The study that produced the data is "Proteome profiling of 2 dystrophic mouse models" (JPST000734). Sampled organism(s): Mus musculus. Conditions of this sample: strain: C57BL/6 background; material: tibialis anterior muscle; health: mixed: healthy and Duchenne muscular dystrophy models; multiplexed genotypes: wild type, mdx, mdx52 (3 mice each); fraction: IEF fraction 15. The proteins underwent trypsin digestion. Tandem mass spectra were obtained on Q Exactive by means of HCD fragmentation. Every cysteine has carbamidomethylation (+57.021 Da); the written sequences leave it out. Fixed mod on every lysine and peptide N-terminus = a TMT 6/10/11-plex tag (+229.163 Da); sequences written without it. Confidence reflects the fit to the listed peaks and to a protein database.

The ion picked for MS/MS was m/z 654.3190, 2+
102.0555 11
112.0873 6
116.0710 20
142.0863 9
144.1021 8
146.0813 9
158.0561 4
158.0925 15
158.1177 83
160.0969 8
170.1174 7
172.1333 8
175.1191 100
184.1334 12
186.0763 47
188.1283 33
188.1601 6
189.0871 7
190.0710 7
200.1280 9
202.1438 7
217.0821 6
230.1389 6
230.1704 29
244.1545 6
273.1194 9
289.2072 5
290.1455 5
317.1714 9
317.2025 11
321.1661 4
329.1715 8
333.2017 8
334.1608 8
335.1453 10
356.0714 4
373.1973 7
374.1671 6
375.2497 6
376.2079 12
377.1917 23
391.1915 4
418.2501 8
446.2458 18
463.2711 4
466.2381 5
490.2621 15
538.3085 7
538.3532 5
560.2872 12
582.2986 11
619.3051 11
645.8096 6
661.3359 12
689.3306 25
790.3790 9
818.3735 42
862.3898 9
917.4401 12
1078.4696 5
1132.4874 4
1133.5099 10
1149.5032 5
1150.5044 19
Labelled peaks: y1 +R 175.1191, y2 +D 290.1455, y3 +T 391.1915, y4 +V 490.2621, y5 +E 619.3051, y7 +NE 862.3898, b1 +S 317.2025, b2 +E 446.2458, b3 +N 560.2872, b4 +E 689.3306, b5 +E 818.3735, b6 +V 917.4401, b8 +TD 1133.5099, y1-NH3 158.0925, y2-NH3 273.1194, y3-NH3 374.1671, a1 289.2072, a2 418.2501, a4 661.3359, a5 790.3790, prec-NH3^2 645.8096, Imm-E 102.0555, Imm-R-NH3 112.0873, cleaved tag 230.1704
Possible identities:
* SENEEVTDR (confidence 99%)
Modifications: only the fixed ones
Monoisotopic mass: 1306.6204 Da
Mass error: +2.3 ppm
Intensity explained: 46%
Bonds covered: 8 of 8
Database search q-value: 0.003
Species: Mus musculus
Order not fixed by the main ion series: none